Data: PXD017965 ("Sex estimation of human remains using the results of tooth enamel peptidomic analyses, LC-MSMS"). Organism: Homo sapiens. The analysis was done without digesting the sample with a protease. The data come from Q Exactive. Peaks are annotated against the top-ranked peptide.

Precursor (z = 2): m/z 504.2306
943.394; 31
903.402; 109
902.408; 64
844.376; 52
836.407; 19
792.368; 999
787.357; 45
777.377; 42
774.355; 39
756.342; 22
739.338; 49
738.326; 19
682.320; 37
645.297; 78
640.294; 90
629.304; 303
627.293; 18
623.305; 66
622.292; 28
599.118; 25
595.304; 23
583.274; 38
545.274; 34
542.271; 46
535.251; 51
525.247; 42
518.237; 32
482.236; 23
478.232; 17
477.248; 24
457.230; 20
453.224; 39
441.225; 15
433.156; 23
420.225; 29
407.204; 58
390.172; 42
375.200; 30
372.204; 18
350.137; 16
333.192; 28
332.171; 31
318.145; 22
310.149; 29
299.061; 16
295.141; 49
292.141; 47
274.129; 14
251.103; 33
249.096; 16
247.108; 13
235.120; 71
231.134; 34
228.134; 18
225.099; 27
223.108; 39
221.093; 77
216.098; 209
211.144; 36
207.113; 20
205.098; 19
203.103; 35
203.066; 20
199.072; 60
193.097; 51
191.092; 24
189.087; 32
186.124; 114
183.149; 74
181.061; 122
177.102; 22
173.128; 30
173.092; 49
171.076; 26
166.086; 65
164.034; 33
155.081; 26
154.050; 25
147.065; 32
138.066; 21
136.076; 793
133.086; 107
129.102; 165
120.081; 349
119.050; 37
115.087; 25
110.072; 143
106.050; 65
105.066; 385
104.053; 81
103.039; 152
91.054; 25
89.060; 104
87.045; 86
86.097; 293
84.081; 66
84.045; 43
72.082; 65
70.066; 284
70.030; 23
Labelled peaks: 166.086 y1 +F; 223.108 y2 +G; 542.271 y4 +RY; 629.304 y5 +S; 792.368 y6 +Y; 216.098 b2 +SQ; 622.292 b5 +YSR; 205.098 y2-H2O; 525.247 y4-NH3; 774.355 y6-H2O; 902.408 y7-H2O; 903.402 y7-NH3; 199.072 b2-NH3; 193.097 int(YG-CO); 221.093 int(YG); 251.103 int(YS); 407.204 int(YSR); 84.045 imm. Q-NH3; 120.081 imm. F; 136.076 imm. Y
First choice: SQYSRYGF, 0.99
Mods: none; Elemental formula: C46H62N12O14; Theoretical neutral mass: 1006.4508 Da; Precursor error: -4.2 ppm; Cleavages seen: 6 of 7; From protein: Ameloblastin (AMBN, Q9NP70); Location: 60-67; Organism: Homo sapiens; Measured neutral mass: 1006.447 Da